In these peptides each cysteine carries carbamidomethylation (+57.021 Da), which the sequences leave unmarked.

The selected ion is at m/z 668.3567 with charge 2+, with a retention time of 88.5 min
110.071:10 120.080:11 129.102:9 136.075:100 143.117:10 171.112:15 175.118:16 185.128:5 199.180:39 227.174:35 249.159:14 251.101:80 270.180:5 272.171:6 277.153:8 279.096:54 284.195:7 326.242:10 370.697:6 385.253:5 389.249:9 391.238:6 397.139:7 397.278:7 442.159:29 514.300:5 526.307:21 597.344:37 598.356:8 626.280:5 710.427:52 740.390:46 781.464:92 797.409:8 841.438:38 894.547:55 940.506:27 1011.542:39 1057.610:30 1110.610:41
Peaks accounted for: {"175.118": "y1+ +R", "389.249": "y3+ +TI", "526.307": "y4+ +H", "597.344": "y5+ +A", "710.427": "y6+ +L", "781.464": "y7+ +A", "391.238": "y7++", "894.547": "y8+ +L", "1057.610": "y9+ +Y", "279.096": "b2+ +DY", "442.159": "b3+ +Y", "626.280": "b5+ +LA", "251.101": "a2+", "185.128": "int LA", "249.159": "int YL-CO", "277.153": "int YL", "110.071": "immonium H", "136.075": "immonium Y"}
What it could be:
1) DYYLALAHTIR | 99%
PTMs: none | Formula: C62H94N16O17 | Precursor error: +0.4 ppm | Matched intensity: 62% | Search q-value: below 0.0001 | Measured neutral mass: 1334.699 Da
Apparently also in the isolation window: LIVAVTPEEIPR, charge 2, m/z 668.89; its peaks: b2+ 227.174, y2+ 272.171, b3+ 326.242, y3+ 385.253, b4+ 397.278, y6+ 740.390, y7+ 841.438, y8+ 940.506, y9+ 1011.542, y10+ 1110.610

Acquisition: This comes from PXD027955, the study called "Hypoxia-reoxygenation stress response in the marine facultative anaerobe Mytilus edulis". The sample was sourced from Mytilus edulis. Sample details: material: digestive gland mitochondria; extract: phosphoprotein enrichment; treatment: hypoxia-reoxygenation (10 min anoxia, 15 min reoxygenation). The digestion used trypsin. The measurements were made on Q Exactive.